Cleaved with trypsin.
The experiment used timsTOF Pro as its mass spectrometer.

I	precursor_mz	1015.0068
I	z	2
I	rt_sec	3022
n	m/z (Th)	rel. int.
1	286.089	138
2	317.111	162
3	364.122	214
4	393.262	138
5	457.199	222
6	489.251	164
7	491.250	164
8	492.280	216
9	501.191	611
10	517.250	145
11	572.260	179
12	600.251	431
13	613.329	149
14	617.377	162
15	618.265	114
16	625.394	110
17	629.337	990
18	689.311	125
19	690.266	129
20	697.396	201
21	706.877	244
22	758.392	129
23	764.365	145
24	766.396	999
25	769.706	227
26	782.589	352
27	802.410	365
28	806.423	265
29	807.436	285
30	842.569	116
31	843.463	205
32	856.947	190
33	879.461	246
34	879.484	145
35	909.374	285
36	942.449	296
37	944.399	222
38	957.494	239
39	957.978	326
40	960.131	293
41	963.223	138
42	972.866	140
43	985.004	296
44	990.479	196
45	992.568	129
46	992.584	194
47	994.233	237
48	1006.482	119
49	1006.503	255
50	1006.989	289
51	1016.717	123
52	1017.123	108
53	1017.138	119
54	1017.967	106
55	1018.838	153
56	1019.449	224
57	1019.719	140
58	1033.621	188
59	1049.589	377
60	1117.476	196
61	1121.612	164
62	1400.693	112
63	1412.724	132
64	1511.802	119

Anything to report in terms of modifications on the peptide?
Negative.

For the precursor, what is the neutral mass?
2027.999 Da. Working: subtract the proton mass 1.00728 from the m/z, then multiply by 2.

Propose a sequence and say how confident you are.
DNSTTVQYAGLLHHLTMK, 99%

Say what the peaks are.
b3 at 317.111, int. HHLT at 489.251, y4 at 492.280, b5-H2O at 501.191, b6-H2O at 600.251, b6 at 618.265, y5 at 629.337, y6 at 766.396, y14^2 at 806.423, y15^2 at 856.947, y7 at 879.484, b8 at 909.374, y17^2 at 957.494, y8 at 992.568, parent-NH3^2 at 1006.503, b10-H2O at 1019.449, y9 at 1049.589, b13 at 1400.693

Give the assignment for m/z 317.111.
m/z 317.111 is labelled b3, which refers to the first 3 residues (DNS), charge 1+.

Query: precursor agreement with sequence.
The calculated value is m/z 1015.0122, and the resulting error is -5.3 ppm.

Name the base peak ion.
What appears at m/z 766.396 is y6, namely the last 6 residues (HHLTMK), charge 1+.

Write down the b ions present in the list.
b3, b6, b8 and b13.